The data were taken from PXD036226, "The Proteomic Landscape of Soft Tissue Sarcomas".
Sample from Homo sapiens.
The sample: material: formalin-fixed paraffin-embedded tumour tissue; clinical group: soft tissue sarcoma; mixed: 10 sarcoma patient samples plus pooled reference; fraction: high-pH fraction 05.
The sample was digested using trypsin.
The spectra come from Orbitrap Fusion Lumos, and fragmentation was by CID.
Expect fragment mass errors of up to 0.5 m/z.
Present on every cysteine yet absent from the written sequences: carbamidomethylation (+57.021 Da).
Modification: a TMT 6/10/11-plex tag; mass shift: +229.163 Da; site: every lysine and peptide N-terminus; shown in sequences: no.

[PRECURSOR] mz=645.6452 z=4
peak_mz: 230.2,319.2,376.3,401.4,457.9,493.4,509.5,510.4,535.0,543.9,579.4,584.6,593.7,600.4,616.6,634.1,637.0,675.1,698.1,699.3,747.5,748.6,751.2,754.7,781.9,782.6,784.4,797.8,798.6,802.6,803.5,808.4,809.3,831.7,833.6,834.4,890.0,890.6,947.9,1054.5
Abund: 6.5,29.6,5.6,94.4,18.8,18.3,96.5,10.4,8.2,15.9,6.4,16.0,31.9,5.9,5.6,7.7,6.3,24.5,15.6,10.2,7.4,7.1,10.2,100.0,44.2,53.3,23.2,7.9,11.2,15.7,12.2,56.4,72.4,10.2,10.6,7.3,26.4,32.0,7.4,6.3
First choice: unknown
Measured neutral mass: 2578.552 Da